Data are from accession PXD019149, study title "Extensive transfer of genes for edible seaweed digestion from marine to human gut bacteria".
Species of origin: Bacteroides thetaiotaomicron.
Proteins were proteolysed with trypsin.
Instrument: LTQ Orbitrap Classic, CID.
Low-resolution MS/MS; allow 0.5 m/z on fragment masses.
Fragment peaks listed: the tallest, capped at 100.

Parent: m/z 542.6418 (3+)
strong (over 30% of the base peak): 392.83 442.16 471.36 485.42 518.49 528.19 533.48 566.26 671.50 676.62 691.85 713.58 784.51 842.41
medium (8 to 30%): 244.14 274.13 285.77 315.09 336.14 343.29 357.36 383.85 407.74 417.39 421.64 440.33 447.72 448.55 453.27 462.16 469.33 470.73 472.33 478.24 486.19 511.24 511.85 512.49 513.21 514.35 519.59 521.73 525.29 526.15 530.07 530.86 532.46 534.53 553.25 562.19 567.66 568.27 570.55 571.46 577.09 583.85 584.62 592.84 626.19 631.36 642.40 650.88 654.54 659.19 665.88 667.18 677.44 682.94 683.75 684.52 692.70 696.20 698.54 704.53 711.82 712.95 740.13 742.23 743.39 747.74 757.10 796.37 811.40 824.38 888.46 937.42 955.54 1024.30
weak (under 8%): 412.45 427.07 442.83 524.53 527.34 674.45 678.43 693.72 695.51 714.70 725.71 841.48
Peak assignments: 315.09 (a3), 343.29 (b3), 392.83 (b7^2), 412.45 (b8-H2O^2), 478.24 (y9^2), 642.40 (y12^2), 671.50 (b6), 698.54 (y6), 757.10 (y14^2), 784.51 (b7), 841.48 (b8), 842.41 (y8), 955.54 (y9)
First choice: INDAQELGSILALIR
How sure: 75%
Measured neutral mass: 1624.904 Da